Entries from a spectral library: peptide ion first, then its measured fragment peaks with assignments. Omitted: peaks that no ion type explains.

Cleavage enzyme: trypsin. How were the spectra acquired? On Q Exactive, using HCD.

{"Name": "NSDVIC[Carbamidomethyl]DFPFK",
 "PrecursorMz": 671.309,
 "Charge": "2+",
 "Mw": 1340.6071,
 "ms2": [[120.081, 55, "imm F"], [130.087, 20, "y(1)-NH3+"], [147.112, 29, "y(1)+"], [174.088, 35, "a(2)+"], [184.072, 23, "b(2)-H2O+"], [185.056, 30, "b(2)-NH3+"], [202.083, 90, "b(2)+"], [217.134, 27, "int. FP-CO"], [245.130, 26, "int. FP"], [294.178, 22, "y(2)+"], [300.087, 18, "b(3)-NH3+"], [317.109, 58, "b(3)+"], [391.234, 100, "y(3)+"], [538.304, 59, "y(4)+"], [813.359, 38, "y(6)+"], [926.444, 62, "y(7)+"], [1140.529, 27, "y(9)+"], [1141.522, 29, "y(9)+ isotope"]]}
Estimated confidence: 99%

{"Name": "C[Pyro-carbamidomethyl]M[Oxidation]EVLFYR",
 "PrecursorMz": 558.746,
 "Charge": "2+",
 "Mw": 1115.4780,
 "ms2": [[120.081, 40, "imm F"], [175.119, 32, "y(1)+"], [227.048, 19, "b(2)-CH4SO+"], [291.047, 62, "b(2)+"], [321.157, 17, "y(2)-NH3+"], [356.091, 35, "b(3)-CH4SO+"], [420.090, 62, "b(3)+"], [485.254, 52, "y(3)+"], [519.155, 13, "b(4)+"], [598.335, 100, "y(4)+"], [697.397, 13, "y(5)+"], [826.437, 31, "y(6)+"]]}
Estimated confidence: 90%

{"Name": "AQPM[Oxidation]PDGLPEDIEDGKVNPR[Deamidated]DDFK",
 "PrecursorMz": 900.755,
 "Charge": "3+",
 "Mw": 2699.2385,
 "ms2": [[120.082, 16, "imm F"], [129.103, 33, "y(1)-H2O+"], [147.113, 16, "y(1)+"], [183.077, 43, "b(2)-NH3+"], [200.103, 69, "b(2)+"], [270.110, 31, "int. PDG"], [294.181, 60, "y(2)+"], [342.130, 27, "int. PED"], [383.194, 38, "int. PDGL"], [409.208, 20, "y(3)+"], [457.178, 16, "int. PM[Oxidation]PD"], [524.237, 59, "y(4)+"], [627.281, 46, "int. PM[Oxidation]PDGL"], [761.353, 18, "y(6)-NH3+"], [767.374, 17, "y(13)++"], [778.376, 38, "y(6)+"], [892.408, 31, "y(7)+"], [929.417, 18, "y(16)-NH3++"], [929.926, 34, "y(16)-NH3++ isotope"], [937.942, 44, "y(16)++"], [991.481, 18, "y(8)+"], [1120.530, 55, "y(20)-NH3++"], [1129.045, 66, "y(20)++"], [1129.544, 100, "y(20)++ isotope"], [1176.588, 22, "y(10)+"], [1857.814, 17, "y(16)-NH3+"]]}
Estimated confidence: 90%

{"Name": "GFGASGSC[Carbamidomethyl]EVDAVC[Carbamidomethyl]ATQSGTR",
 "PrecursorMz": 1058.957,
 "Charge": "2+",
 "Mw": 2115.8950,
 "ms2": [[129.066, 7, "int. GA"], [175.119, 8, "y(1)+"], [205.098, 10, "b(2)+"], [262.119, 38, "b(3)+"], [333.191, 11, "y(3)+"], [420.220, 26, "y(4)+"], [548.278, 18, "y(5)+"], [649.325, 22, "y(6)+"], [720.360, 25, "y(7)+"], [880.393, 100, "y(8)+"], [979.455, 32, "y(9)+"], [1050.502, 45, "y(10)+"], [1165.532, 82, "y(11)+"], [1264.589, 33, "y(12)+"], [1393.620, 26, "y(13)+"], [1553.662, 24, "y(14)+"], [1640.668, 14, "y(15)+"], [1697.690, 20, "b(17)+"], [1784.747, 17, "b(18)+"]]}
Estimated confidence: 99%

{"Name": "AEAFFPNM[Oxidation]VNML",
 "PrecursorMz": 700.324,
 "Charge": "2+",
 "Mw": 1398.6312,
 "ms2": [[102.055, 8, "imm E"], [104.053, 36, "imm M"], [120.081, 50, "imm F"], [132.102, 11, "y(1)+"], [173.092, 32, "a(2)+"], [201.087, 100, "b(2)+"], [263.142, 14, "y(2)+"], [272.124, 90, "b(3)+"], [348.156, 18, "int. EAF"], [359.138, 53, "int. PNM[Oxidation]"], [361.156, 11, "int. NM[Oxidation]V"], [366.180, 9, "int. AFF"], [391.198, 25, "a(4)+"], [419.193, 22, "b(4)+"], [458.208, 36, "int. PNM[Oxidation]V"], [506.207, 6, "int. FPNM[Oxidation]"], [566.261, 8, "b(5)+"], [572.251, 38, "int. PNM[Oxidation]VN"], [703.291, 17, "int. PNM[Oxidation]VNM"], [770.388, 12, "y(7)-CH4SO+"], [817.361, 9, "y(7)-NH3+"], [834.386, 22, "y(7)+"]]}
Estimated confidence: 98%